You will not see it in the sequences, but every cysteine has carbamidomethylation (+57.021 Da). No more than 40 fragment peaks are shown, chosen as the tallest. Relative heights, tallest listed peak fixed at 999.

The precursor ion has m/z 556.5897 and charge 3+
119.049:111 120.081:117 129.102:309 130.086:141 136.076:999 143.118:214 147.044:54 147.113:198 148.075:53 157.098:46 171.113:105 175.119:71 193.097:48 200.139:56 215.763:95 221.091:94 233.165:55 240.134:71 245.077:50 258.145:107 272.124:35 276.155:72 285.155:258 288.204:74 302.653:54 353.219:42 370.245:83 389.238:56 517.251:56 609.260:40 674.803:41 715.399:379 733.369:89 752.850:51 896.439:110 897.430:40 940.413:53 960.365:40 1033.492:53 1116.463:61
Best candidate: YGVDEAHYTQDIEK, probability 99%
Mods: none; Molecular formula: C73H106N18O27; Calculated monoisotopic mass: 1666.7475 Da; Share of listed intensity explained: 55%; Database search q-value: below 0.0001; Protein match: Xaa-Pro dipeptidase (EmuJ_000921400, A0A068YAL2); Taxon: Echinococcus multilocularis; Neutral mass: 1666.747 Da; Order not shown by the fragments: D4-A6, T9-D11
Interpreted peaks: 129.102: y1-H2O, 130.086: y1-NH3, 136.076: Y immonium, 147.113: y1, 157.098: int. GV, 193.097: a2, 221.091: b2, 245.077: int. DE, 258.145: y2-H2O, 272.124: int. GVD, 276.155: y2, 389.238: y3, 517.251: y8^2, 674.803: y11^2, 733.369: y6, 752.850: y13^2, 896.439: y7, 1033.492: y8

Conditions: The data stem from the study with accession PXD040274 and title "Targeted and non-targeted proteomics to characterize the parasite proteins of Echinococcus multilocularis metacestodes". The sample analysed here came from Echinococcus multilocularis. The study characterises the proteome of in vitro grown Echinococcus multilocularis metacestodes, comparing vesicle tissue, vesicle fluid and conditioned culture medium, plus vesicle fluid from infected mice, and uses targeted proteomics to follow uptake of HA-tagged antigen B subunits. Proteolysis: trypsin. The peptide ions were fragmented by HCD.